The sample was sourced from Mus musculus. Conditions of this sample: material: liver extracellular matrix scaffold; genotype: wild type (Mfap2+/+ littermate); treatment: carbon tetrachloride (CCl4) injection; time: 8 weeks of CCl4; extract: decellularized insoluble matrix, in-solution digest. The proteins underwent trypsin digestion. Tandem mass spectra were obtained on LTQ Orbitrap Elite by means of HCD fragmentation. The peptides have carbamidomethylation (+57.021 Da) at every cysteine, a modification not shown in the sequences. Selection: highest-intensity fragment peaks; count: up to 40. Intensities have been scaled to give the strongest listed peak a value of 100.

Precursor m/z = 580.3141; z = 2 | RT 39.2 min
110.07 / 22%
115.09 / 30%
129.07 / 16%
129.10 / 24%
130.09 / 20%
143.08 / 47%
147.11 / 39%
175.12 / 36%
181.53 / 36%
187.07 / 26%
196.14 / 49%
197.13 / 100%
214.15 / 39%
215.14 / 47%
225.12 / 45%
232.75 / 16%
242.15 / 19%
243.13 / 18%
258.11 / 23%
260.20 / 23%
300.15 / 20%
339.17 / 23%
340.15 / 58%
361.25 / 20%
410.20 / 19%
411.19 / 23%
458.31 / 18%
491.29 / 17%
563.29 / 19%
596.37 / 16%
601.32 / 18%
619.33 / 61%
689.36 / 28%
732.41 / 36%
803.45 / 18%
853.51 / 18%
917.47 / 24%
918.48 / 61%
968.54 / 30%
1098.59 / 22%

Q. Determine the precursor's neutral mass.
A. 1158.614 Da, calculated as (m/z − 1.00728) × 2.

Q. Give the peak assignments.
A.
mz,ion
147.11,y1 +K
260.20,y2 +I
361.25,y3 +T
619.33,y5 +EE
732.41,y6 +I
803.45,y7 +A
918.48,y8 +D
242.15,b2 +QL
129.10,y1-H2O
130.09,y1-NH3
601.32,y5-H2O
225.12,b2-NH3
339.17,b3-H2O
340.15,b3-NH3
410.20,b4-H2O
411.19,b4-NH3
214.15,a2
187.07,int. DA
197.13,int. TI-H2O
215.14,int. TI
243.13,int. IE
300.15,int. LDA

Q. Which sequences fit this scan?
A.
- QLDAIEETIK: confident, 99%